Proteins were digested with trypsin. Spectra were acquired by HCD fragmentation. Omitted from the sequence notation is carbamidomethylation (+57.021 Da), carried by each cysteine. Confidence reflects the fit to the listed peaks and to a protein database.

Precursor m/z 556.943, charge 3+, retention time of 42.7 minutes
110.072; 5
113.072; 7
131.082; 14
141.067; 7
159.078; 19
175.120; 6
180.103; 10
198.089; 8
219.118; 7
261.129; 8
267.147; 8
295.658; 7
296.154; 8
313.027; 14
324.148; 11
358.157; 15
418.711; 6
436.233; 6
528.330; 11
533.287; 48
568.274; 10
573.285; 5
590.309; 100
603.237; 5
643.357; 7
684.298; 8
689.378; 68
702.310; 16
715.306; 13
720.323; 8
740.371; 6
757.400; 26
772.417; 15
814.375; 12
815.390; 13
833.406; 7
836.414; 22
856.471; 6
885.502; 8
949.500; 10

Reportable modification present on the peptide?
Yes. What should be reported: oxidation on M11.

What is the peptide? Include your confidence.
GTGSSSSGVLM(+15.99)VGPNFR [very high, 99%]

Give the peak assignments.
y(1) +R = 175.120, y(3) +NF = 436.233, y(4) +P = 533.287, y(4)^2 = 267.147, y(5) +G = 590.309, y(5)^2 = 295.658, y(6) +V = 689.378, y(7) +M(+15.99) = 836.414, y(7)^2 = 418.711, y(8) +L = 949.500, b(2) +GT = 159.078, b(9) = 720.323, b(10) +L = 833.406, y(5)-17 = 573.285, y(7)-64 = 772.417, y(8)-64 = 885.502, b(2)-18 = 141.067, b(3)-18 = 198.089, b(8)-18 = 603.237, b(9)-18 = 702.310, b(10)-18 = 815.390, a(2) = 131.082, LM(+15.99) internal = 261.129

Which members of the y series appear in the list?
y1, y3, y4, y5, y6, y7 and y8.

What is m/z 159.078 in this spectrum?
The peak at m/z 159.078 comes from b(2), that is, the first 2 residues (GT), charge 1+.